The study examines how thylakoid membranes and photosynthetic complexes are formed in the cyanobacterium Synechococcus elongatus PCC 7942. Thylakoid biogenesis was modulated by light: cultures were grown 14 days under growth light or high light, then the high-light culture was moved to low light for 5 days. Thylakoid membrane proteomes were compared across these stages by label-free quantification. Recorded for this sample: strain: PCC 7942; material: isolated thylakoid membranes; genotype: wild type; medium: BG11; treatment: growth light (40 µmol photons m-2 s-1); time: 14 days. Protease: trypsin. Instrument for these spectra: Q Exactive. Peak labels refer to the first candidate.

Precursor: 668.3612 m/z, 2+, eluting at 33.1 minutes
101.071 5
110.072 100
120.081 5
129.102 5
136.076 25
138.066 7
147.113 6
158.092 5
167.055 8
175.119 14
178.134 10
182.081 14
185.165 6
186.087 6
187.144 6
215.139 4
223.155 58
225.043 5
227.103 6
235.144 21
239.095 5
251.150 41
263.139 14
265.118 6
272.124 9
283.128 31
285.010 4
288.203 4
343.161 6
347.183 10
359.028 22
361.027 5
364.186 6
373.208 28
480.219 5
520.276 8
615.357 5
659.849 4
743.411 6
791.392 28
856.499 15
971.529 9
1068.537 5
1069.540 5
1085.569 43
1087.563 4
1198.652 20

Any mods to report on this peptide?
No modifications to list.

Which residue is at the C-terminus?
Arginine (R).

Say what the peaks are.
175.119: y1 +R
288.203: y2 +L
615.357: y5 +QQA
743.411: y6 +Q
856.499: y7 +L
971.529: y8 +D
1085.569: y9 +N
1198.652: y10 +L
251.150: b2 +HL
480.219: b4 +ND
158.092: y1-NH3
1068.537: y9-NH3
347.183: b3-H2O
223.155: a2
659.849: prec-NH3(2+)
343.161: internal LND
101.071: Imm-Q
110.072: Imm-H
1069.540: y9-NH3 13C

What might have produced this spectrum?
HLNDLQQQALR
Conf.: confident, 99%